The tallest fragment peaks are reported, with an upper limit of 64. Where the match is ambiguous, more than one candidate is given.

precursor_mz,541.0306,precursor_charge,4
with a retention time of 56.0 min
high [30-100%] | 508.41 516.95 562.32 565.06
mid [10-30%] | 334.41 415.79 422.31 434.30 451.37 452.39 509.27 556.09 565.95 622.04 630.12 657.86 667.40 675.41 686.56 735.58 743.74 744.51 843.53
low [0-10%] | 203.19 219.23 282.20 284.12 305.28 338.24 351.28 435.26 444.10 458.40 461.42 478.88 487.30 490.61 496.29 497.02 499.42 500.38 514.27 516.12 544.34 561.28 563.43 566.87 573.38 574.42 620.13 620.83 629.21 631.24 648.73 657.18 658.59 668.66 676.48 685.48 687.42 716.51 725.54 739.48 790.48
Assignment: no reliable match

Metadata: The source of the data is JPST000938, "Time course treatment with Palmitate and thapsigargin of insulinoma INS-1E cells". organism=Rattus rattus. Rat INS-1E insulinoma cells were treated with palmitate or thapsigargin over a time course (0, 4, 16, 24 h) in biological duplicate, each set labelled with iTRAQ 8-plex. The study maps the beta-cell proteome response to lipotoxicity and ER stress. Sample details: material: INS-1E insulinoma cells; strain: INS-1E. Proteins were digested with trypsin. Fragmentation by CID; spectra measured on LTQ Orbitrap Velos. The fragment scans are low resolution (about ±0.5 m/z).